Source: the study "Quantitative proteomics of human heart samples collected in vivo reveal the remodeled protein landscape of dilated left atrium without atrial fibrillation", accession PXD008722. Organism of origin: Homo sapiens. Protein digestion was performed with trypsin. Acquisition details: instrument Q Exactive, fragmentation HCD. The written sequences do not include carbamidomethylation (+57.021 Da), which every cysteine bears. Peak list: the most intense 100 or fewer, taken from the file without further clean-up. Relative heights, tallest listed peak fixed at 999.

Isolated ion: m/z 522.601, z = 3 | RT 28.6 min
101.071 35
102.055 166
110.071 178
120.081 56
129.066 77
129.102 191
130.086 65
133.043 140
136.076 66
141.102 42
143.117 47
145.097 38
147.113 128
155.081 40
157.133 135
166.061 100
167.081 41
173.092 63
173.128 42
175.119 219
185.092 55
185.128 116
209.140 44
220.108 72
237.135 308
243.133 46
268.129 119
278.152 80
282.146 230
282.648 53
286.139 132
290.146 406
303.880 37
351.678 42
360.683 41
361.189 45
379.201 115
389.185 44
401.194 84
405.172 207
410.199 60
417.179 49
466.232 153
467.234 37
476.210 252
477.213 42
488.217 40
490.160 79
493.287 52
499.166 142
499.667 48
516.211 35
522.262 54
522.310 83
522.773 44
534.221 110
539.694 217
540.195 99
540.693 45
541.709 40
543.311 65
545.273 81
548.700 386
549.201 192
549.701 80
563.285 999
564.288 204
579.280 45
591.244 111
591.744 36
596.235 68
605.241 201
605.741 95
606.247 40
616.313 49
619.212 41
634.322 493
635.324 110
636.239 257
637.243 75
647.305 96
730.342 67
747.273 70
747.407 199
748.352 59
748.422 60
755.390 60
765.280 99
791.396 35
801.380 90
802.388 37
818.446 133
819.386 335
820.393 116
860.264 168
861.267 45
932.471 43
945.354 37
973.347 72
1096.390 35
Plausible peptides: {"M[Oxidation]Q[Deamidated]KEITALAPSTMK": 0.99}
PTMs: oxidation on M1 and deamidation on Q2; Elemental formula: C66H116N16O23S2; Stretches of unproven order: M1-E4
Peak identities:
  147.113 y1
  278.152 y2
  379.201 y3
  466.232 y4
  563.285 y5
  282.146 y5²⁺
  634.322 y6
  747.407 y7
  818.446 y8
  534.221 b4
  647.305 b5
  748.352 b6
  819.386 b7
  410.199 b7²⁺
  932.471 b8
  129.102 y1-H2O
  130.086 y1-NH3
  361.189 y3-H2O
  545.273 y5-H2O
  616.313 y6-H2O
  516.211 b4-H2O
  730.342 b6-H2O
  755.390 b7-CH4SO
  801.380 b7-H2O
  401.194 b7-H2O²⁺
  791.396 a7
  268.129 internal PST-H2O
  286.139 internal PST
  417.179 internal PSTM
  102.055 Imm-E
  282.648 y5²⁺ 13C
  467.234 y4 13C
  564.288 y5 13C
  635.324 y6 13C
  802.388 b7-H2O 13C
  820.393 b7 13C